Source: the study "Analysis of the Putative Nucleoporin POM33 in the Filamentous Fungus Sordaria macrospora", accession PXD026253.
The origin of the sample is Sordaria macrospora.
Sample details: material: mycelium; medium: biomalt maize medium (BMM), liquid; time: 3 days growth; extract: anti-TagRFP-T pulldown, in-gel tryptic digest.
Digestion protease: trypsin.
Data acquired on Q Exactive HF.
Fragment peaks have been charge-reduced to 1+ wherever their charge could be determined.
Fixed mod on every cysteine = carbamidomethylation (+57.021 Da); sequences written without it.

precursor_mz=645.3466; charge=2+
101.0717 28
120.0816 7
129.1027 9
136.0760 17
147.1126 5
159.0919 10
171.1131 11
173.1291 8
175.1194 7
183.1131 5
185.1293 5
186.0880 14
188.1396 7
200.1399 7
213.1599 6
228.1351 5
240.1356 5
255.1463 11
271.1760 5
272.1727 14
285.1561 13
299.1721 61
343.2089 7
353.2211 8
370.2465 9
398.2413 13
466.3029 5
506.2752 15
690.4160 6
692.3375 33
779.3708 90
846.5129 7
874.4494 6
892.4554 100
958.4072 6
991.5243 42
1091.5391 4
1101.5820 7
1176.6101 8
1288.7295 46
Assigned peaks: [(175.1194, "y1 +R"), (272.1727, "y2 +P"), (343.2089, "y3 +A"), (506.2752, "y4 +Y"), (692.3375, "y6 +GE"), (779.3708, "y7 +S"), (892.4554, "y8 +L"), (991.5243, "y9 +V"), (1176.6101, "y11 +GQ"), (171.1131, "b2 +LG"), (299.1721, "b3 +Q"), (398.2413, "b4 +V"), (255.1463, "y2-NH3"), (874.4494, "y8-H2O"), (1101.5820, "y10-H2O"), (271.1760, "a3"), (370.2465, "a4"), (186.0880, "int(GQ)"), (200.1399, "int(QV-CO)"), (213.1599, "int(VL)"), (228.1351, "int(QV)"), (285.1561, "int(GQV)"), (101.0717, "imm(Q)"), (136.0760, "imm(Y)")]
First choice: LGQVLSGEYAPR
How sure: confident, 99%
Other contenders: none
Monoisotopic mass: 1288.6776 Da
Error: +0.8 ppm
Bond coverage: 10 of 11
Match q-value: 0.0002
From protein: Uncharacterized protein (SMACR_06658, A0A8S8ZRD2)
Location: 75-86
Precursor neutral mass: 1288.679 Da
Stretches of unproven order: G7-E8